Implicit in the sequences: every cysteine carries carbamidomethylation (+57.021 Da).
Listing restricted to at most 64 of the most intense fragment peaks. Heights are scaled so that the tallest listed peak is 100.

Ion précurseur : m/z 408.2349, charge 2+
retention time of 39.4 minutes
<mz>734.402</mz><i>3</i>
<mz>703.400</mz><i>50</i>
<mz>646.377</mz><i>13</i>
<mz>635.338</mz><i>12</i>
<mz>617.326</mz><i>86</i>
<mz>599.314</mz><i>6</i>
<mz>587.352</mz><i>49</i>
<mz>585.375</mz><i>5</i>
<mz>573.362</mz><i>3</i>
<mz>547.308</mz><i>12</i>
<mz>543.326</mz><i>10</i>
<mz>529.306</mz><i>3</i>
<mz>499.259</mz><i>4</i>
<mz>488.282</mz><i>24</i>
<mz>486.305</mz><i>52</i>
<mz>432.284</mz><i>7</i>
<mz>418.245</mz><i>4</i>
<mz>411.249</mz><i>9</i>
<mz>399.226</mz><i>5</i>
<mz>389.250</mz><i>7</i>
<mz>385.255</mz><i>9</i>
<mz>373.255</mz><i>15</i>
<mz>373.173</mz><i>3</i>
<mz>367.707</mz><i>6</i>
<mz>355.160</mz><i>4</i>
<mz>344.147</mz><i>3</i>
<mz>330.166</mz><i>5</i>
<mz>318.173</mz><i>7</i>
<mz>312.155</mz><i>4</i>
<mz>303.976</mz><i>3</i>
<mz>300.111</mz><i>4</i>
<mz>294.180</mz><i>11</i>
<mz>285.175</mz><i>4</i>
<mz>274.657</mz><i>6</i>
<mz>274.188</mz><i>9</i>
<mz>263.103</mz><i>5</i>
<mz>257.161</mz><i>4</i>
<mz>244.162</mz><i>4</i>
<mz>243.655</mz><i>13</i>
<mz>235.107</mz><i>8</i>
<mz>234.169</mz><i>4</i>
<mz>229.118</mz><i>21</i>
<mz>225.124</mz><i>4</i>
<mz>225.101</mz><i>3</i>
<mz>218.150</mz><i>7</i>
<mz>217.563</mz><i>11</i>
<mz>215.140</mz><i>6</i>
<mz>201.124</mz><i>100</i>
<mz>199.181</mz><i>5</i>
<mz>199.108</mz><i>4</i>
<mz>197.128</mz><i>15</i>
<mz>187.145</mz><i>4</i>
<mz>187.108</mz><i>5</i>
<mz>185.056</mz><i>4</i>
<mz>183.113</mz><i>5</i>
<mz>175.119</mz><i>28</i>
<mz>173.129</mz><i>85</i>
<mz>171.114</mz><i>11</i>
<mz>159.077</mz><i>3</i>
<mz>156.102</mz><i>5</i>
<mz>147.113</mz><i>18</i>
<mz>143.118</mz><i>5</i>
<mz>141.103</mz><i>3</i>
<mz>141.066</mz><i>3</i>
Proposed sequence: DITPTLR (0.75); alternatively something else (0.25)
Precursor neutral mass: 814.455 Da
Assignments: y1 = 175.119, y3 = 389.250, y4 = 486.305, y4^2+ = 243.655, y5 = 587.352, y5^2+ = 294.180, b2 = 229.118, b3 = 330.166, y5-18^2+ = 285.175, b3-18 = 312.155, a2 = 201.124, p-18^2+ = 399.226

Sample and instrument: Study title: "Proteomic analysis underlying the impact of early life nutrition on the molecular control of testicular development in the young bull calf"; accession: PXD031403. The analysed material came from Bos taurus. Sample conditions: material: testes parenchyma. Cleavage enzyme: trypsin. The mass spectrometer used was Q Exactive, with HCD as the fragmentation method.